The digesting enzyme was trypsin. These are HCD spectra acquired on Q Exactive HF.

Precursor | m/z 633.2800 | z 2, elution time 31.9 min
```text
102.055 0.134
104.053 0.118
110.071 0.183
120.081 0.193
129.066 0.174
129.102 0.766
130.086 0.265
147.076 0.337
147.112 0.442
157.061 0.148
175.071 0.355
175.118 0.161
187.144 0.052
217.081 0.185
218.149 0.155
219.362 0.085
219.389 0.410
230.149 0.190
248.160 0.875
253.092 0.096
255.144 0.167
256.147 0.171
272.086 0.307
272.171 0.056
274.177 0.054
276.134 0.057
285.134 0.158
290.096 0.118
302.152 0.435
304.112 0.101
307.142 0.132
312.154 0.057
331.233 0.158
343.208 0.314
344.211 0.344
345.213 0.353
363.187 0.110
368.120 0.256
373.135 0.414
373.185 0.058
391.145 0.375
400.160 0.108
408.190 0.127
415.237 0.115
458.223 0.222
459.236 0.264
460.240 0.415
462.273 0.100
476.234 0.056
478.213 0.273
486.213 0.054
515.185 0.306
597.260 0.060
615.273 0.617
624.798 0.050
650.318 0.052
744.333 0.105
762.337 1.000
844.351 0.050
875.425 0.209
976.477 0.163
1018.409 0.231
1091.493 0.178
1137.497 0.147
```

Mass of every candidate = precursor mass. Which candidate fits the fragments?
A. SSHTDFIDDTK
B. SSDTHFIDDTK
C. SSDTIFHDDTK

C, sequence SSDTIFHDDTK.

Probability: 0.90
Marked peaks:
  762.337 y6
  248.160 y2
  129.102 y1-H2O
  615.273 y5
  147.112 y1
  373.135 b4-H2O
  391.145 b4
  175.071 b2
  147.076 a2
  272.086 b3-H2O
  515.185 int FHDD
  478.213 y4
  130.086 y1-NH3
  368.120 int HDD
  1018.409 b9
  875.425 y7
  120.081 F immonium
  230.149 y2-H2O
  217.081 int DT
  110.071 H immonium
  1091.493 y9
  976.477 y8
  285.134 int FH
  157.061 b2-H2O
  290.096 b3
  363.187 y3
  400.160 int FHD
  744.333 y6-H2O
  304.112 int SDT
  253.092 int HD
  597.260 y5-H2O
  486.213 b5-H2O